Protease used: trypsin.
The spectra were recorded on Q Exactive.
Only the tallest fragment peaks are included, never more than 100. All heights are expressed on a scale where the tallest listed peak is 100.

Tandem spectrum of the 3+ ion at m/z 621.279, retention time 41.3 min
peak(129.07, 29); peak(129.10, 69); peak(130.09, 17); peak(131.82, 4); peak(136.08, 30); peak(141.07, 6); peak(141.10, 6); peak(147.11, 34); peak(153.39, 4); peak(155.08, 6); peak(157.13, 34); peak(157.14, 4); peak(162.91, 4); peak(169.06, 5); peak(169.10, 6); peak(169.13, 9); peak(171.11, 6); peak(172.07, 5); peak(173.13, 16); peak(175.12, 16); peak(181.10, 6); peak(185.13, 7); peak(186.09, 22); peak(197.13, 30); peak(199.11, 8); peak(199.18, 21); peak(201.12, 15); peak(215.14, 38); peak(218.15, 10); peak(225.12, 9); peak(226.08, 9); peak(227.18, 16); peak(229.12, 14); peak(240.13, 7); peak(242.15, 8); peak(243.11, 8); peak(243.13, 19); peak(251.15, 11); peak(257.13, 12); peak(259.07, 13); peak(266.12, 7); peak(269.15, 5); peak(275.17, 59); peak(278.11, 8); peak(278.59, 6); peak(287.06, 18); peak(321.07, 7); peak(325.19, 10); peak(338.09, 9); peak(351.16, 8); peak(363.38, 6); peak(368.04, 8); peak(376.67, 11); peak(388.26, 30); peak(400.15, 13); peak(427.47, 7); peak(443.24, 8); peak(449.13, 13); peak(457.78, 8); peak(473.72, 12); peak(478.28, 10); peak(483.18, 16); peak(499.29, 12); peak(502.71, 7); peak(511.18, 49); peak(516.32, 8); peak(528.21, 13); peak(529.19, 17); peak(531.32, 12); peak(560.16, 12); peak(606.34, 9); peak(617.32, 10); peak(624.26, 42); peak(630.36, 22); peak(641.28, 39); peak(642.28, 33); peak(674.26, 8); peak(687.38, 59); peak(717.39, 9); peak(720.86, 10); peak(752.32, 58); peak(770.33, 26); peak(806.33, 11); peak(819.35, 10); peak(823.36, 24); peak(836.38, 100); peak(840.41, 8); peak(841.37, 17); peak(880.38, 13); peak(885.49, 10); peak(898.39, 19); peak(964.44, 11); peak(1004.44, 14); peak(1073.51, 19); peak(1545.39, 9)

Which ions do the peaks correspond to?
147.11,y1+ +K
218.15,y2+ +A
275.17,y3+ +G
388.26,y4+ +I
516.32,y5+ +Q
630.36,y6+ +N
687.38,y7+ +G
836.38,y8+ +C(mmts)
964.44,y9+ +Q
243.13,b2+ +EI
529.19,b4+ +C(mmts)H
642.28,b5+ +L
770.33,b6+ +Q
841.37,b7+ +A
898.39,b8+ +G
129.10,y1-H2O+
130.09,y1-NH3+
201.12,y2-NH3+
499.29,y5-NH3+
819.35,y8-NH3+
1004.44,y10-NH3+
502.71,y10-NH3++
225.12,b2-H2O+
511.18,b4-H2O+
624.26,b5-H2O+
752.32,b6-H2O+
376.67,b6-H2O++
823.36,b7-H2O+
880.38,b8-H2O+
215.14,a2+
129.07,AG internal
171.11,IG internal
172.07,GN internal
186.09,GQ internal
242.15,LQ internal
243.11,NQ internal
251.15,HL internal
257.13,QAG internal
259.07,C(mmts)H-CO internal
287.06,C(mmts)H internal
321.07,C(mmts)GN internal
400.15,IC(mmts)H internal
449.13,QC(mmts)GN internal
528.21,C(mmts)HLQ internal

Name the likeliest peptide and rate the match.
EIC(mmts)HLQAGQC(mmts)GNQIGAK - 0.99